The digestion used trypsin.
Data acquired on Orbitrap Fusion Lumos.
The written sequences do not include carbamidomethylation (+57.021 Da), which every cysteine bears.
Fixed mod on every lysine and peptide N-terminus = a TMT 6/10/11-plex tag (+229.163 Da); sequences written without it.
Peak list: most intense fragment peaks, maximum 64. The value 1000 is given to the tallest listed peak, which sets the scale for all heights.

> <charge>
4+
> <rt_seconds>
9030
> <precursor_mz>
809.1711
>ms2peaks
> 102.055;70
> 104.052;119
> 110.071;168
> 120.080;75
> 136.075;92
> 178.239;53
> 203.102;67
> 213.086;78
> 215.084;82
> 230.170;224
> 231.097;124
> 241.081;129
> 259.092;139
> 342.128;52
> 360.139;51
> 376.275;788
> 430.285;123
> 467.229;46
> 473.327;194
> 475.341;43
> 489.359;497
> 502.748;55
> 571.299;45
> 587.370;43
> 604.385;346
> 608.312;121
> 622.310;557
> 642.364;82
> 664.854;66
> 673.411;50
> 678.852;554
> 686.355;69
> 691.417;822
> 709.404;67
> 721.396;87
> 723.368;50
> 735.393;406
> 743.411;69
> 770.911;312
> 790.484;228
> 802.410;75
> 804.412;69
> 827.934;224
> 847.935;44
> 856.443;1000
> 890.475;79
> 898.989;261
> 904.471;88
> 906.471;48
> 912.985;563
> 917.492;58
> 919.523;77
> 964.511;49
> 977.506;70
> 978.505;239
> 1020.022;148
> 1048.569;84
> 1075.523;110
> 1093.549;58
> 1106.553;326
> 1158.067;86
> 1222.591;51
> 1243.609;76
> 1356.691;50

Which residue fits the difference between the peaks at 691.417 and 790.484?
For a gap of 99.067, the match is valine (V), with residue mass 99.068.

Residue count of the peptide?
Its length is 25 residues.

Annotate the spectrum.
376.28,y1
489.36,y2
604.39,y3
691.42,y4
790.48,y5
919.52,y6
1048.57,y7
430.29,b2
642.36,b4
743.41,b5
906.47,b6
977.51,b7
1106.55,b8
1243.61,b9
622.31,b9++
1356.69,b10
678.85,b10++
735.39,b11++
770.91,b12++
827.93,b13++
856.44,b14++
912.99,b15++
978.51,b16++
1093.55,b18++
1158.07,b19++
1222.59,b20++
673.41,y4-H2O
847.94,b14-NH3++
904.47,b15-NH3++
1020.02,b17-H2O++
203.10,int TE-CO
213.09,int PD
231.10,int TE
241.08,int EE-H2O
259.09,int EE
342.13,int TEE-H2O
360.14,int TEE
102.06,immonium E
104.05,immonium M
110.07,immonium H
136.08,immonium Y
230.17,whole tag

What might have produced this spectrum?
1. SIPDTYAEHLIANGLMTEEEVSDIK, 99%

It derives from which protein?
2-oxoadipate dehydrogenase complex component E1 (DHTKD1, A0ABI7Y358), residues 458 to 482.

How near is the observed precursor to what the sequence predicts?
Computed m/z 809.1718, giving -0.8 ppm error.

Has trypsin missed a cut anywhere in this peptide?
No, none.